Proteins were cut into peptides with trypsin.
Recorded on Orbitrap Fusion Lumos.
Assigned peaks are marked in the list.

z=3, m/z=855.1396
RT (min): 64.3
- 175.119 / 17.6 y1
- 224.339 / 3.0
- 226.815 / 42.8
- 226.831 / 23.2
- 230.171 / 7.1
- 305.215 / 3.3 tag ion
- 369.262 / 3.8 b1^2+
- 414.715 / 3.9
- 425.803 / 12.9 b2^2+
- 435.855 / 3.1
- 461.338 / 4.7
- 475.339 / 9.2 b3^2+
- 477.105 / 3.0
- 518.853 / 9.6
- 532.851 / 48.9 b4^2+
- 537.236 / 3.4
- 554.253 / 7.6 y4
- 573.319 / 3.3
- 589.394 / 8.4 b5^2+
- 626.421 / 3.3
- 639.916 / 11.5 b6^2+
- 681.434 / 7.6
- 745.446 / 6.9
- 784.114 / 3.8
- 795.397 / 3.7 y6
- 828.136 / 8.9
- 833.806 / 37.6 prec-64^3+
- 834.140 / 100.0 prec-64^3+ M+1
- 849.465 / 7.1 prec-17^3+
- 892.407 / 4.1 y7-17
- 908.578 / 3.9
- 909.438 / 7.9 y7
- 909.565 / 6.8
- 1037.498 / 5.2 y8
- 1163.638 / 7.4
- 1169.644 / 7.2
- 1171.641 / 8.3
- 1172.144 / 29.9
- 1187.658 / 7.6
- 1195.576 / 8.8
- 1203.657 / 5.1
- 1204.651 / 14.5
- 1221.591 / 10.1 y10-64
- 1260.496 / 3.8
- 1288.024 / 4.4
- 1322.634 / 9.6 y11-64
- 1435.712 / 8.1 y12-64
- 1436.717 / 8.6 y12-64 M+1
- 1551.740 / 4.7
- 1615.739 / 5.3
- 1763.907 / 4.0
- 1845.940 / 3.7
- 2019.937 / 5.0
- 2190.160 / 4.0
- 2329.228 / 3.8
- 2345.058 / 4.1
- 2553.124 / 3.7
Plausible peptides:
1) (tmtpro)-K(tmtpro)LVDITM(ox)TQNQITYDR (secure)
Chemical formula: C99[13C]14H189N25[15N]4O35S | Precursor mass error: -0.1 ppm | Share of listed intensity explained: 53% | Backbone bonds with an ion: 11 of 15 | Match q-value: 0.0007 | Precursor neutral mass: 2562.397 Da